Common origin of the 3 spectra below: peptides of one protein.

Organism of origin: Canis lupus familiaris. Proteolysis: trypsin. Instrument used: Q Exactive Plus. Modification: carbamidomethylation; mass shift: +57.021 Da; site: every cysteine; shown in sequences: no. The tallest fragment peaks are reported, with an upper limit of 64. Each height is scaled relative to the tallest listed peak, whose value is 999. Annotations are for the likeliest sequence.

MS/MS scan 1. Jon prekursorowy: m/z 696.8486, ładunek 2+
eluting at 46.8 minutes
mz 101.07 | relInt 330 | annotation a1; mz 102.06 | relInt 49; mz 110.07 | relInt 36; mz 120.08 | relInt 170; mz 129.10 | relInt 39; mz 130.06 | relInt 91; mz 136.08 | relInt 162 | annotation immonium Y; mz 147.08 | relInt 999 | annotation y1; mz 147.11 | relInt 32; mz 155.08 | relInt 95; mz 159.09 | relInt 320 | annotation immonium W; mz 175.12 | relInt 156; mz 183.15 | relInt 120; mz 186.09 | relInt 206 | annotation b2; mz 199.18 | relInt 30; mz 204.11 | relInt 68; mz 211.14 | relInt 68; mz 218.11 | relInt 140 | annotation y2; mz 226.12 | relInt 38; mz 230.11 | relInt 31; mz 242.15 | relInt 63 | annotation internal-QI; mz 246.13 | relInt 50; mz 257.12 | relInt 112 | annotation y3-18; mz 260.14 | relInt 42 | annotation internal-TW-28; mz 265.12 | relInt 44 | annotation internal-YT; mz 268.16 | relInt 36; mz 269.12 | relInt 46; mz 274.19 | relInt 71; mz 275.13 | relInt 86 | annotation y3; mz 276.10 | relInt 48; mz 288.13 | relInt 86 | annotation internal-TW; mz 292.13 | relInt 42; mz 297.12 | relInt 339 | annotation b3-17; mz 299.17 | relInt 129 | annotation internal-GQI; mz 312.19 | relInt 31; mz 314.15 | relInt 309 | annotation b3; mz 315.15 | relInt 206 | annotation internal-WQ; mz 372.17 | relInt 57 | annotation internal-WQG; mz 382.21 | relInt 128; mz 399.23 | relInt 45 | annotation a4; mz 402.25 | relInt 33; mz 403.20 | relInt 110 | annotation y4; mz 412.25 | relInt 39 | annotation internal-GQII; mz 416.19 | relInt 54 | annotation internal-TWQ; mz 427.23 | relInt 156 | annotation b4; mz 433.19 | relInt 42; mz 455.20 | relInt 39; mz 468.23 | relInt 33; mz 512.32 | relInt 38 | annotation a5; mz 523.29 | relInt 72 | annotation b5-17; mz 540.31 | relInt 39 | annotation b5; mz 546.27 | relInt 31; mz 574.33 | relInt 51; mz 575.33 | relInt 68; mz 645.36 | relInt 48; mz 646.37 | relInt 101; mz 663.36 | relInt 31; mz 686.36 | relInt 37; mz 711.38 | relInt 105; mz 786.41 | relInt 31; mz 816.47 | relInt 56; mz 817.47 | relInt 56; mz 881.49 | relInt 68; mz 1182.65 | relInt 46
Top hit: QGQIIYTWQGAQ (99%)

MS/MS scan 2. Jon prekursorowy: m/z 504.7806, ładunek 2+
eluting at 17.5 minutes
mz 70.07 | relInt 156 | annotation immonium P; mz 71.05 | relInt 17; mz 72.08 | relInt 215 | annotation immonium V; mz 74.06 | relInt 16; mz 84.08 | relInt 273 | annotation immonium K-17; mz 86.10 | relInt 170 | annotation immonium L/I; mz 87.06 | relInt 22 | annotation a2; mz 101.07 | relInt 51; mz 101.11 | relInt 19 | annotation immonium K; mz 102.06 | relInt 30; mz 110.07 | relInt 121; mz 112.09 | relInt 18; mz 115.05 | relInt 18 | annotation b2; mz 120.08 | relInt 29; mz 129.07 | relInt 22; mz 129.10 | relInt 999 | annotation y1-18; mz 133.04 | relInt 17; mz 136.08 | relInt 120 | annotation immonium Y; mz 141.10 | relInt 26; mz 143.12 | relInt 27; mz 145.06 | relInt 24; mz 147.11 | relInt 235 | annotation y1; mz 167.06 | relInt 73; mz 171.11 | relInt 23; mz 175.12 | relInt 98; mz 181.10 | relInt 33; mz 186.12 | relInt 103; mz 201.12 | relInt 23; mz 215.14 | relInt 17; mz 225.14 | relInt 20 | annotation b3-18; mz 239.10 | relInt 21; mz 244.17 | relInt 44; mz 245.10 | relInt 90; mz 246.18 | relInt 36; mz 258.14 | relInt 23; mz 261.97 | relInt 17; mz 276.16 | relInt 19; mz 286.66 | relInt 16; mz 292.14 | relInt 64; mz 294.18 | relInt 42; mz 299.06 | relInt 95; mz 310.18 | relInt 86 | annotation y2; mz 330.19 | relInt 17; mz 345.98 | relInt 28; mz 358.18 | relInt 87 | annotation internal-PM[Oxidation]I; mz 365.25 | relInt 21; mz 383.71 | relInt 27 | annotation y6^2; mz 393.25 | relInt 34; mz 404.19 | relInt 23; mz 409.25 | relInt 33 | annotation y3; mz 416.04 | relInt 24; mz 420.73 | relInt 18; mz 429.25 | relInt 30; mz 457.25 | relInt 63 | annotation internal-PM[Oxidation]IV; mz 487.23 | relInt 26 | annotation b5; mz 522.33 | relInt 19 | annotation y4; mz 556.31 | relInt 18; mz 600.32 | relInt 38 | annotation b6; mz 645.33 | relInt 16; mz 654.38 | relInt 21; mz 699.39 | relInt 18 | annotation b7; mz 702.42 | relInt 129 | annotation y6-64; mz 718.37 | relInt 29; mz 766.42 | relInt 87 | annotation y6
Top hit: GGKPM[Oxidation]IVYK (95%)

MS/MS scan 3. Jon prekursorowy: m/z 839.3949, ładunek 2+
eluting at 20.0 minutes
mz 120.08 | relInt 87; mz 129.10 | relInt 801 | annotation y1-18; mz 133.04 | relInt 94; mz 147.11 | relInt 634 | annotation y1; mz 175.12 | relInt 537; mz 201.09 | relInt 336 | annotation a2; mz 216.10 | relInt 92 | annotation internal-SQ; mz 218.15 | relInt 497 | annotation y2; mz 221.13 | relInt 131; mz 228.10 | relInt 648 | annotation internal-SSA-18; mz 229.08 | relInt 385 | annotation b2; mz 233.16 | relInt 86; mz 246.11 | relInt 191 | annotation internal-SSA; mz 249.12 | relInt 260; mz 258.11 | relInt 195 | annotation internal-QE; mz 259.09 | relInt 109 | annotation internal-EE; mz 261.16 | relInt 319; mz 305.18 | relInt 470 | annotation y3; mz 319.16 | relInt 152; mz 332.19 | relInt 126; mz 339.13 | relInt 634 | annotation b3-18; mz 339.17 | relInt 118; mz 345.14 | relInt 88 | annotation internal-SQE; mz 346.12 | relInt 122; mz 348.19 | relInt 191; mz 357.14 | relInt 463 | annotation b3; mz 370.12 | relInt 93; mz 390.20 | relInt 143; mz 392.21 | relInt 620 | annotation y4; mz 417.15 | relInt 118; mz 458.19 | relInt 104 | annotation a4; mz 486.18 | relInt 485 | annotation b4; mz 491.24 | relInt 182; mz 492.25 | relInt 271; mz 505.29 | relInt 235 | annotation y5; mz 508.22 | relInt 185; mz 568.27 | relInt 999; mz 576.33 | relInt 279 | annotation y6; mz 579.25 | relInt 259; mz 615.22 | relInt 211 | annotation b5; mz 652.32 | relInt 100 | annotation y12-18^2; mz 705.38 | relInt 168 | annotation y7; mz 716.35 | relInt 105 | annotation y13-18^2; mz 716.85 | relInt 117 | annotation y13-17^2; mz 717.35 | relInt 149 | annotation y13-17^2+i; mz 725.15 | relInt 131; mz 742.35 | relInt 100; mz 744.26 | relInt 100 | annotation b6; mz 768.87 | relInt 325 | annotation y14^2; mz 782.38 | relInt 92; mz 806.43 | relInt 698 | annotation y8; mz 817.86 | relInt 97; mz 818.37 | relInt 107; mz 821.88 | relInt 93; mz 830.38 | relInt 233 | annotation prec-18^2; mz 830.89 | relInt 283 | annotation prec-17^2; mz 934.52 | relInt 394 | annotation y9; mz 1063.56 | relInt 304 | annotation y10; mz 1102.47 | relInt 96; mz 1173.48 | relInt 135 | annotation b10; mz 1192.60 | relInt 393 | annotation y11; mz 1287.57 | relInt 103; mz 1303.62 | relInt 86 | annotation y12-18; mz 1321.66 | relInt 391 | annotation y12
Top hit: [Delta:H(2)C(2)]-DSQEEEKTEALSSAK (90%)

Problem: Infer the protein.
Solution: Gelsolin (GSN, A0A8I3P0N3).

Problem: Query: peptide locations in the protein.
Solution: QGQIIYTWQGAQ (575-586), GGKPMIVYK (629-637), DSQEEEKTEALSSAK (803-817).

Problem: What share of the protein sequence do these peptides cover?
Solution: Coverage = 36/871 residues = 4%.